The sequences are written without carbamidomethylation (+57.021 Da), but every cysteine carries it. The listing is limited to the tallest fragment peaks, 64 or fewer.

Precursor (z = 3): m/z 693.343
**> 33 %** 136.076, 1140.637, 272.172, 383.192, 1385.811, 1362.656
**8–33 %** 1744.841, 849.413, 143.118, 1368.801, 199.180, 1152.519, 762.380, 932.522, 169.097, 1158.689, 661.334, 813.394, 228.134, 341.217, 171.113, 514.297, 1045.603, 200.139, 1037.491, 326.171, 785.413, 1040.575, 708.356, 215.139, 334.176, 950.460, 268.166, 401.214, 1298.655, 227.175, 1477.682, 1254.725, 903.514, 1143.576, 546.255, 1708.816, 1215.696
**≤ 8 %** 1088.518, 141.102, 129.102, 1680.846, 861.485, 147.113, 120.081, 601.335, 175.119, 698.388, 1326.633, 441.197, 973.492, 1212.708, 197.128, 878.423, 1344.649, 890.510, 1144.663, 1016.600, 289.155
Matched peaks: 136.076 = Imm-Y | 272.172 = y2+ | 383.192 = int(PAVD) | 1362.656 = y12+ | 1744.841 = y16+ | 849.413 = y7+ | 143.118 = a2+ | 1152.519 = y10+ | 762.380 = y6+ | 169.097 = int(PA) | 661.334 = y5+ | 171.113 = b2+ | 514.297 = y4+ | 1037.491 = y9+ | 326.171 = int(DPL) | 785.413 = y7-CH4SO+ | 334.176 = b3+ | 950.460 = y8+ | 268.166 = int(PAV) | 401.214 = y3+ | 1298.655 = y12-CH4SO+ | 1477.682 = y13+ | 1088.518 = y10-CH4SO+ | 141.102 = int(PA-CO) | 1680.846 = y16-CH4SO+ | 601.335 = b6+ | 175.119 = y1+ | 441.197 = int(DPLD) | 973.492 = y9-CH4SO+ | 1344.649 = y12-H2O+
Proposed sequence: GIYPAVDPLDSTSTM[+15.9949]LQ[+0.9840]PR
Confidence: 99%
Modifications: oxidation on M15 and deamidation on Q17; Elemental formula: C90H144N22O32S; Calculated monoisotopic mass: 2077.0038 Da; Matched intensity: 57%; Bonds covered: 14 of 18; Observed mass: 2077.007 Da

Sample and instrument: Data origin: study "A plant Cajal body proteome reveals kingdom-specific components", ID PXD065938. The sample material stems from Nicotiana benthamiana. Recorded for this sample: material: leaf nuclear fractions and isolated Cajal bodies; extract: fluorescence-activated sorted nuclei and particles, crosslink reversed; method: label-free, Orbitrap Exploris 480, top20 HCD; pooled peak list. For digestion, trypsin was used. The peak lists were processed by MaxQuant, which moves fragments of known charge to their 1+ m/z.